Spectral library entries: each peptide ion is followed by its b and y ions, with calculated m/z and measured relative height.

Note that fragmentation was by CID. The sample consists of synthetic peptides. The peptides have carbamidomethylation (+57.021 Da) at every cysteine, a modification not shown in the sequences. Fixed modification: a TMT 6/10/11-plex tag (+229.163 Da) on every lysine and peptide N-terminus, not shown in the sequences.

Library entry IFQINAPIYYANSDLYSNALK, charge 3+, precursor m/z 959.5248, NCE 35
<peaks>
916.545 100 b6
761.472 93 y5
376.276 88 y1
924.535 83 y6
489.360 50 y2
1126.682 48 b8
674.440 38 y4
1289.745 36 b9
560.397 24 y3
845.508 24 b5
731.465 21 b4
1037.619 21 y7
1452.809 21 b10
490.323 19 b2
932.488 19 y14^2
1152.646 19 y8
618.381 14 b3
1523.846 14 b11
794.414 12 y12^2
1239.678 12 y9
1353.721 12 y10
875.946 10 y13^2
343.254 7 b1
620.343 7 y9^2
677.364 7 y10^2
981.015 7 y15^2
1130.097 7 y18^2
712.883 5 y11^2
1016.533 5 y16^2
1073.555 5 y17^2
1424.758 5 y11
1587.822 5 y12
1013.598 2 b7
1194.126 2 y19^2
1267.660 2 y20^2
1637.889 2 b12
</peaks>

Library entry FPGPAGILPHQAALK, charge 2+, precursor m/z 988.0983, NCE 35
<peaks>
800.464 100 b14^2
993.604 39 y7
1598.958 33 y14
869.508 27 b7
1599.921 27 b14
377.239 19 b1
1106.688 17 y8
376.276 16 y1
759.493 13 y5
631.434 11 y4
1276.794 9 y10
560.397 8 y3
896.552 8 y6
489.360 7 y2
743.922 7 b13^2
756.424 7 b6
699.403 6 b5
1444.884 6 y12
708.404 5 b12^2
1216.704 5 b10
1344.763 5 b11
531.313 4 b3
1415.800 4 b12
1486.837 4 b13
722.945 3 y12^2
1219.772 3 y9
474.291 2 b2
672.885 2 b11^2
751.456 2 y13^2
1347.831 2 y11
1501.905 2 y13
628.366 1 b4
</peaks>

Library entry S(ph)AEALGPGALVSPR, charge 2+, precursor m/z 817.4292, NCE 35
<peaks>
853.489 100 y9
796.468 69 y8
781.369 54 b5
1037.610 52 y11
966.573 45 y10
1237.690 32 y13
668.285 29 b4
597.248 23 b3
838.391 21 b6
1275.655 21 b11
359.204 20 y3
571.356 19 y5
1166.653 15 y12
397.169 14 b1
1362.687 12 b12
1176.586 11 b10
1063.502 10 b9
272.172 9 y2
458.272 9 y4
642.393 8 y6
699.415 7 y7
992.465 5 b8
483.790 4 y10^2
468.206 3 b2
619.349 3 y13^2
935.444 3 b7
1459.740 3 b13
583.830 2 y12^2
398.737 1 y8^2
427.248 1 y9^2
519.309 1 y11^2
</peaks>

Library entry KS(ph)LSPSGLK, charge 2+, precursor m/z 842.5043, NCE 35
<peaks>
730.466 100 y5
817.498 43 y6
930.582 38 y7
587.428 36 b1
376.276 35 y1
546.381 21 y3
1308.733 19 b8
654.870 16 b8^2
1097.581 13 y8
633.413 11 y4
954.543 6 b4
489.360 5 y2
754.426 5 b2
1051.595 5 b5
526.301 3 b5^2
867.510 3 b3
1195.649 2 b7
549.294 1 y8^2
569.817 1 b6^2
1138.627 1 b6
</peaks>

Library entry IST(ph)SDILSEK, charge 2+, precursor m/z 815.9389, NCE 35
<peaks>
1020.577 100 y7
705.434 35 y4
376.276 34 y1
592.350 32 y3
343.254 21 b1
430.286 19 b2
926.443 18 b6
1039.527 14 b7
818.518 13 y5
933.545 12 y6
505.318 11 y2
1255.602 8 b9
698.332 6 b4
611.300 4 b3
1288.624 4 y9
467.276 2 y6^2
601.299 2 y8^2
644.815 2 y9^2
1201.591 2 y8
409.763 1 y5^2
1126.559 1 b8
</peaks>